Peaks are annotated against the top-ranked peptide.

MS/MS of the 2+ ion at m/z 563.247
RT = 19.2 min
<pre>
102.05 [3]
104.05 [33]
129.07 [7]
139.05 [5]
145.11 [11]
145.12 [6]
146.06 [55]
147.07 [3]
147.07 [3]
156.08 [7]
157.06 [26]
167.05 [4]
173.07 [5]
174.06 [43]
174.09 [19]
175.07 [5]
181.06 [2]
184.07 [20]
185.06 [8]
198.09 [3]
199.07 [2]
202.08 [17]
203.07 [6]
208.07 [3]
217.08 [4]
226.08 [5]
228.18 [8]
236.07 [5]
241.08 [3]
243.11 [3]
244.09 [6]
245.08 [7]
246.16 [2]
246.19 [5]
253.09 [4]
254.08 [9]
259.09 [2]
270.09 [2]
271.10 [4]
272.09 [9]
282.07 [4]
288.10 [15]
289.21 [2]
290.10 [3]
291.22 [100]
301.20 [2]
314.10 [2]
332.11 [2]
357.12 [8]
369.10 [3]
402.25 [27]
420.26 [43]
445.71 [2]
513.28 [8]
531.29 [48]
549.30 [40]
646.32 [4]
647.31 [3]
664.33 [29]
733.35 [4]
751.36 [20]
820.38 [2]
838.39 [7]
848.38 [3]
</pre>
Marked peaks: immonium E = 102.05 | immonium M = 104.05 | a1 = 146.06 | internal SS-H2O = 157.06 | b1 = 174.06 | internal NS-CO = 174.09 | internal SS = 175.07 | internal NS-H2O = 184.07 | internal SD-H2O = 185.06 | internal NS = 202.08 | internal SD = 203.07 | internal DE-CO = 217.08 | internal EE-H2O = 241.08 | internal DE = 245.08 | internal EE = 259.09 | b2-H2O = 270.09 | internal SSD-H2O = 272.09 | b2 = 288.10 | internal SSD = 290.10 | y1 = 291.22 | internal SDE-H2O = 314.10 | internal SDE = 332.11 | b3-H2O = 357.12 | y2-H2O = 402.25 | y2 = 420.26 | y3-H2O = 531.29 | y3 = 549.30 | y4-H2O = 646.32 | y4 = 664.33 | y5-H2O = 733.35 | y5 = 751.36 | y6-H2O = 820.38 | y6 = 838.39
Possible sequences: {"[+42.0106]-MNSSDEEK[+144.1021]": 0.99}
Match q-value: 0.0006 | Organism: Homo sapiens | Observed mass: 1124.479 Da

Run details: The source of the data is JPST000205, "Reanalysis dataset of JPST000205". This one is from Homo sapiens. Quantitative proteomics comparing a metastatic clone of the colorectal cancer cell line HCT116 with its non-metastatic parent clone. Samples were iTRAQ 4-plex labelled (metastatic: 116/117. Conditions of this sample: strain: HCT116; material: cells; health: colorectal cancer; itraq mix: metastatic clone (116, 117) vs non-metastatic parent clone (114, 115). Digestion enzyme: trypsin. The spectra were recorded on LTQ Orbitrap Velos.